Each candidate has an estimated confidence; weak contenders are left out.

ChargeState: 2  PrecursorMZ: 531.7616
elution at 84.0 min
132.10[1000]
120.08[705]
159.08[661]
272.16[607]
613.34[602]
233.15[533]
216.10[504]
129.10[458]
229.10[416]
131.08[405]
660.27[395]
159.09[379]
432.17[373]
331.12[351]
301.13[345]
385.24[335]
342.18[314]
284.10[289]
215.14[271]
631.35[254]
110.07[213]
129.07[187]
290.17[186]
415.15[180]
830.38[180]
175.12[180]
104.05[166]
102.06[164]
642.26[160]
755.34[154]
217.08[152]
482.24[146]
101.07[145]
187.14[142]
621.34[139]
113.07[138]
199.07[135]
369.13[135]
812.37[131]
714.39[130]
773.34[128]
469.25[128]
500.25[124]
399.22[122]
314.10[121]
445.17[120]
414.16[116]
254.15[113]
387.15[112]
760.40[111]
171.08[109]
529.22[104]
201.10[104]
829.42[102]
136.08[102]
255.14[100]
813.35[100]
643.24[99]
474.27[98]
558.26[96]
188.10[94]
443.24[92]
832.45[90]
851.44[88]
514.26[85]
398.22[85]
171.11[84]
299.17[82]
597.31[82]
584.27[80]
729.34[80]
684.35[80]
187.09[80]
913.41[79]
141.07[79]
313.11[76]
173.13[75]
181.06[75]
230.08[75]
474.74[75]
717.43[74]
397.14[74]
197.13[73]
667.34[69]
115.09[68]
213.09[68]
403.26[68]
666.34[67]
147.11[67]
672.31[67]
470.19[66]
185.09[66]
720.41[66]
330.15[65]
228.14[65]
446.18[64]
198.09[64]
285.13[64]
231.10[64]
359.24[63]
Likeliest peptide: TNDTPMIGTL, probability 99%
Modifications: none | Molecular formula: C44H75N11O17S | Calculated monoisotopic mass: 1061.5063 Da | Precursor error: +2.2 ppm | Share of listed intensity explained: 59% | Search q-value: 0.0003
Assignments: 132.10 = y1, 159.08 = internal GT, 272.16 = y3-H2O, 613.34 = y6-H2O, 233.15 = y2, 216.10 = b2, 229.10 = internal PM, 131.08 = internal GT-CO, 660.27 = b6, 432.17 = b4, 331.12 = b3, 385.24 = y4-H2O, 342.18 = internal PMI, 215.14 = y2-H2O, 631.35 = y6, 290.17 = y3, 415.15 = b4-NH3, 830.38 = b8, 104.05 = imm. M, 642.26 = b6-H2O, 755.34 = b7-H2O, 217.08 = internal DT, 199.07 = b2-NH3, 812.37 = b8-H2O, 714.39 = y7-H2O, 773.34 = b7, 500.25 = internal PMIGT, 314.10 = b3-NH3, 445.17 = internal DTPM, 414.16 = b4-H2O, 529.22 = b5, 829.42 = y8-H2O, 813.35 = b8-NH3, 643.24 = b6-NH3, 188.10 = a2, 443.24 = internal TPMI, 171.11 = internal IG, 913.41 = b9-H2O, 141.07 = internal GT-H2O, 313.11 = b3-H2O, 230.08 = internal ND, 403.26 = y4, 330.15 = internal TPM, 198.09 = b2-H2O

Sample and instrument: Sample conditions: material: tempeh; extract: SDS lysate, S-Trap tryptic peptides. Peptides were produced with trypsin as the protease. The instrument in this experiment was Orbitrap Exploris 480; ions were fragmented by HCD.